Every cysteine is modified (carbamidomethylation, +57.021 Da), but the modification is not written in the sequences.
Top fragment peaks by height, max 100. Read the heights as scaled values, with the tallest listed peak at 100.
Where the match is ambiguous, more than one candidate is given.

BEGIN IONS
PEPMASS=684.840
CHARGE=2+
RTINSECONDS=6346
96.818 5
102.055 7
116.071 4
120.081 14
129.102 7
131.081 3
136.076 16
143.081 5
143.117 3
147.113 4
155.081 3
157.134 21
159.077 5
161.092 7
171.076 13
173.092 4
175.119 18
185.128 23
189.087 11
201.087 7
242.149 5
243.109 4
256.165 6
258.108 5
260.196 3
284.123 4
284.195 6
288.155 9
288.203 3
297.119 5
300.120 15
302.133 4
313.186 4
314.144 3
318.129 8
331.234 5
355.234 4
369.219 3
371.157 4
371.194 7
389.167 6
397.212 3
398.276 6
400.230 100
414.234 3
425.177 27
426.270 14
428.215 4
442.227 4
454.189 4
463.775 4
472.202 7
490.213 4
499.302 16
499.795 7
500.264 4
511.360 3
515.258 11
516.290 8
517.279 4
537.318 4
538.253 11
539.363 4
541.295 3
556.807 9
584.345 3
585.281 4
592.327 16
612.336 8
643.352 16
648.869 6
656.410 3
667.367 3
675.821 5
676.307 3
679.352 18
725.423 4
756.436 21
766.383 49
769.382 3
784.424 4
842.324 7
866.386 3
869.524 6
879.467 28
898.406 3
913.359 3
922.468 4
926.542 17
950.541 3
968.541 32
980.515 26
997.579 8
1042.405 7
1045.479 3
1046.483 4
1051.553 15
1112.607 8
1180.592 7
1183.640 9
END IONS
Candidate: STEATLSYNNLR (confidence 0.99)
Mods: none
Intensity explained: 31%
Neutral mass: 1367.665 Da
Stretches of unproven order: S1-T2
Annotation: immonium E at 102.055 | immonium Y at 136.076 | a2 at 161.092 | b2-H2O at 171.076 | y1 at 175.119 | b2 at 189.087 | internal TEA-H2O at 284.123 | y2 at 288.203 | b3-H2O at 300.120 | internal TEA at 302.133 | b3 at 318.129 | b4-H2O at 371.157 | b4 at 389.167 | b5-H2O at 472.202 | b5 at 490.213 | y4 at 516.290 | y9-H2O^2 at 517.279 | b6-H2O at 585.281 | y5 at 679.352 | y6 at 766.383 | y7 at 879.467 | y8 at 980.515 | y9 at 1051.553 | y10 at 1180.592
Probably mixed in: ALADAGLLKDPQR, charge 2, m/z 684.38; its peaks: b2 at 185.128 | b3 at 256.165 | b4 at 371.194 | y3 at 400.230 | b5 at 442.227 | y4 at 515.258 | b7 at 612.336 | y5 at 643.352 | b8 at 725.423 | y6 at 756.436 | y7 at 869.524 | y8 at 926.542 | b10 at 968.541 | y9 at 997.579 | y10 at 1112.607 | y11 at 1183.640

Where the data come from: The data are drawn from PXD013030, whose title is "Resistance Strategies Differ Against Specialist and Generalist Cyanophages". Protein cleavage by trypsin. Note that the data were acquired on Q Exactive with HCD fragmentation.